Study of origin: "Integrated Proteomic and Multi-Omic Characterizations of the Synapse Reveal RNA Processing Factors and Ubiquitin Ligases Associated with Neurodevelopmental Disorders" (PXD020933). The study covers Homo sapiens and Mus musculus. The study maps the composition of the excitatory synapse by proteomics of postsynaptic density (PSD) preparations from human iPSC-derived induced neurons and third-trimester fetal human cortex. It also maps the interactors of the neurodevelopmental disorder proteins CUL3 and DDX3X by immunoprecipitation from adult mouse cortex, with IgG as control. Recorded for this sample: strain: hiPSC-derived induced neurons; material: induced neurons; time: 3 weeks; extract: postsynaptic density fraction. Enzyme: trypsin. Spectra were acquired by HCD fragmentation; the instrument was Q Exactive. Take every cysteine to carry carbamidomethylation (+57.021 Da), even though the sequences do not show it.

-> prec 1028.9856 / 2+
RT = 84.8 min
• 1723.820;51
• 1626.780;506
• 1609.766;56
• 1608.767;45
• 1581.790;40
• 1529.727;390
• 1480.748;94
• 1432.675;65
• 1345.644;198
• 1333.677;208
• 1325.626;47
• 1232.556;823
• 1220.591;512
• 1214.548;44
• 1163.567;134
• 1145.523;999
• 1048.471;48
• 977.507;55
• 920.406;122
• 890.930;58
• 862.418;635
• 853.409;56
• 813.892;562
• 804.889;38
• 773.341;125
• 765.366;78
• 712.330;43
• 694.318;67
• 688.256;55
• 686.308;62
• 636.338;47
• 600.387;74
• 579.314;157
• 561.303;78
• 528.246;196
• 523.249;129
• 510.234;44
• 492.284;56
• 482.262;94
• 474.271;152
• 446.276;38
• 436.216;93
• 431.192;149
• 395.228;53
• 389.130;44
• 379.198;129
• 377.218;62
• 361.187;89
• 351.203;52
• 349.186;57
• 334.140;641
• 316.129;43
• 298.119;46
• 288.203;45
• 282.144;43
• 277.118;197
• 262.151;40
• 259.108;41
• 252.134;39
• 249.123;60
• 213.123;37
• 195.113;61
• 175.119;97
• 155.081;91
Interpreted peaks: 175.119 = y1 +R | 262.151 = y2 +S | 349.186 = y3 +S | 436.216 = y4 +S | 523.249 = y5 +S | 686.308 = y6 +Y | 773.341 = y7 +S | 920.406 = y8 +F | 1048.471 = y10 +GA | 1145.523 = y11 +P | 1232.556 = y12 +S | 1345.644 = y13 +L | 1432.675 = y14 +S | 1529.727 = y15 +P | 765.366 = y15^2 | 1626.780 = y16 +P | 813.892 = y16^2 | 1723.820 = y17 +P | 862.418 = y17^2 | 890.930 = y18^2 +G | 277.118 = b2 +[Formyl]-TF | 334.140 = b3 +G | 431.192 = b4 +P | 528.246 = b5 +P | 712.330 = b7 +PS | 1214.548 = y12-18 | 1608.767 = y16-18 | 1609.766 = y16-17 | 804.889 = y16-18^2 | 853.409 = y17-18^2 | 259.108 = b2-18 | 316.129 = b3-18 | 510.234 = b5-18 | 694.318 = b7-18 | 249.123 = a2 | 155.081 = int. GP | 195.113 = int. PP | 252.134 = int. GPP | 282.144 = int. PPS | 379.198 = int. PPPS | 395.228 = int. PPSL | 482.262 = int. PPSLS | 492.284 = int. PPPSL | 579.314 = int. PPPSLS
Peptide matches:
#1 [Formyl]-TFGPPPSLSPGAFSYSSSSR	80%
#2 T[Formyl]FGPPPSLSPGAFSYSSSSR	10%
The peaks do not settle the modification site.
Observed mass: 2055.957 Da